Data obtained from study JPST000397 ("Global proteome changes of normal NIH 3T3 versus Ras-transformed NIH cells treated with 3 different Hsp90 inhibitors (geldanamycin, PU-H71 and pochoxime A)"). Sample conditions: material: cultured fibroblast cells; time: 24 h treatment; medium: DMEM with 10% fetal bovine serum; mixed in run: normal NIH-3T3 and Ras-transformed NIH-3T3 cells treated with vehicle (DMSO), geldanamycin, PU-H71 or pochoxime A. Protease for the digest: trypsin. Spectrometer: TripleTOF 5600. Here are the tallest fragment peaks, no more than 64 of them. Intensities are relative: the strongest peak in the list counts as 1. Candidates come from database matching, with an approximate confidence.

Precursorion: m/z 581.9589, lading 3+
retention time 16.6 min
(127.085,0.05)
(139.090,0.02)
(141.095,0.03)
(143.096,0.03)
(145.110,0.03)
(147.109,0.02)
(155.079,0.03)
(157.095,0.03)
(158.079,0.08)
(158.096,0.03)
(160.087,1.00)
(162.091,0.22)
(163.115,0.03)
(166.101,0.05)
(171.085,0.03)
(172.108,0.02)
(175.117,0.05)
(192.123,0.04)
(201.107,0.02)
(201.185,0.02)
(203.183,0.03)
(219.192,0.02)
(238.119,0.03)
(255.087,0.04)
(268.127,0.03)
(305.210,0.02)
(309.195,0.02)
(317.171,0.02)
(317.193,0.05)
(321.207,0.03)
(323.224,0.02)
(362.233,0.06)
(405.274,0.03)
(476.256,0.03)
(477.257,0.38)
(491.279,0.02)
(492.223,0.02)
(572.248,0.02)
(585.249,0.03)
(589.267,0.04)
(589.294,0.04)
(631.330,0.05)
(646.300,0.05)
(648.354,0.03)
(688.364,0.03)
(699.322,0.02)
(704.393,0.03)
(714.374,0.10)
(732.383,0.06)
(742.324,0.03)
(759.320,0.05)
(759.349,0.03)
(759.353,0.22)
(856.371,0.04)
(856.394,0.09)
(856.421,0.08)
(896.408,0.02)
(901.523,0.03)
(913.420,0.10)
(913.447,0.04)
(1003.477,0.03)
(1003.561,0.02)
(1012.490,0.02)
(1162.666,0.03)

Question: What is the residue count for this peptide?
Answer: It contains 15 residues.

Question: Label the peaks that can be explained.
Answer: 175.117 [y1] | 492.223 [y4] | 589.267 [y5] | 646.300 [y6] | 759.349 [y7] | 856.394 [y8] | 913.420 [y9] | 1012.490 [y10] | 362.233 [b1] | 477.257 [b2] | 631.330 [b4] | 732.383 [b5] | 572.248 [y5-NH3] | 742.324 [y7-NH3] | 896.408 [y9-NH3] | 714.374 [b5-H2O] | 268.127 [internal GPP(ox)] | 305.210 [whole tag]

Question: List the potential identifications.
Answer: (itraq8)-GDPGTVGPP(ox)GPMGER [0.98]

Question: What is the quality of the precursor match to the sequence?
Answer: The theoretical m/z is 581.9594, which gives an error of -0.9 ppm.